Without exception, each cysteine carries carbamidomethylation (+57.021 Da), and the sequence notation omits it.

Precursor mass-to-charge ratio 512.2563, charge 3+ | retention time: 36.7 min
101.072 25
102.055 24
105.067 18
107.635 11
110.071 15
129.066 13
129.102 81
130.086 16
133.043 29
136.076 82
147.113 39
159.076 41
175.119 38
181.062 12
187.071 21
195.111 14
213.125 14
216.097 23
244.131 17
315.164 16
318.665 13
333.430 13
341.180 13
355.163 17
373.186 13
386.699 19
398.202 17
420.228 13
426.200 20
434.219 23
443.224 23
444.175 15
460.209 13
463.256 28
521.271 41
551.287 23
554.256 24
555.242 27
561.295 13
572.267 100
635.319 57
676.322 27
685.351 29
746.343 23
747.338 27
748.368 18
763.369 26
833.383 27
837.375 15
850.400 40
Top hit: KDAQELSQNTCIK
Conf.: almost certain, 99%
Modifications: only the fixed ones
Formula: C62H107N19O24S
Matched intensity: 63%
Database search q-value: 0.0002
Source protein: Nucleolar RNA helicase 2 (Ddx21, Q9JIK5)
Organism: Mus musculus
Precursor neutral mass: 1533.747 Da
Stretches of unproven order: K1-D2, C11-I12
Marked peaks:
101.072	imm(Q)
102.055	imm(E)
129.102	y1-H2O
130.086	y1-NH3
133.043	imm(C(cam))
147.113	y1
159.076	internal-DA-CO
187.071	internal-DA
216.097	internal-SQ
244.131	b2
315.164	b3
373.186	y6-H2O²⁺
386.699	b7²⁺
420.228	y3
426.200	b4-NH3
443.224	b4
444.175	internal-DAQE
521.271	y4
554.256	b5-H2O
555.242	b5-NH3
572.267	b5
635.319	y5
685.351	b6
746.343	y6-NH3
763.369	y6
833.383	y7-NH3
850.400	y7

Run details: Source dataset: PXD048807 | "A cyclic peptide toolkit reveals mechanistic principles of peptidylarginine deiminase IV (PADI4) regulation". Sample species: Mus musculus. Sample conditions: strain: E14 mouse embryonic stem cells; material: cell lysate; genotype: stable expression of human PADI4; extract: cyclic peptide pull-down. Proteolytic enzyme: trypsin. The measurements used Q Exactive as the mass spectrometer and HCD for fragmentation.